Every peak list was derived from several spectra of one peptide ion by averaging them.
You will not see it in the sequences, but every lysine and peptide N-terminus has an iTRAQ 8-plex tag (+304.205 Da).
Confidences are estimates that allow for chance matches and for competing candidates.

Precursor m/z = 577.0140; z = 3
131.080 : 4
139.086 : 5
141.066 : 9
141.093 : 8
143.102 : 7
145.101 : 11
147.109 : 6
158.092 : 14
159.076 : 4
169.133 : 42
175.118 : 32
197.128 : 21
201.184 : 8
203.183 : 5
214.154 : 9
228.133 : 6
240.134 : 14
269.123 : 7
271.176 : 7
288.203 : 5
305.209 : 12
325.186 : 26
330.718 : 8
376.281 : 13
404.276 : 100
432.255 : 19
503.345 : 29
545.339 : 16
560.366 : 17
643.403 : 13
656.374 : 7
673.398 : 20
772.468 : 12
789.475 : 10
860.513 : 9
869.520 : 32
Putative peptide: VVGTQAPVQLGSLR
Match probability: 99%
Not ruled out: none close
Elemental formula: C69[13C]7H133N22[15N]O22 | Bonds covered: 11 of 13 | Protein: GDP-mannose 3,5-epimerase (At5g28840, Q93VR3) | Location: 358-371 | Stretches of unproven order: T4-Q5, G11-S12
Peak annotations: 131.080 (internal GT-CO), 141.066 (internal GT-H2O), 158.092 (y1-NH3), 159.076 (internal GT), 169.133 (internal PV-CO), 175.118 (y1), 197.128 (internal PV), 228.133 (internal VQ), 271.176 (y2-NH3), 288.203 (y2), 305.209 (intact tag), 325.186 (internal PVQ), 376.281 (a1), 404.276 (b1), 432.255 (y4), 503.345 (b2), 545.339 (y5), 560.366 (b3), 643.403 (b4-H2O), 656.374 (y6-NH3), 673.398 (y6), 772.468 (y7), 789.475 (b5), 860.513 (b6), 869.520 (y8)

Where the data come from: The origin of the sample is Arabidopsis thaliana. The peptide ions were fragmented by HCD.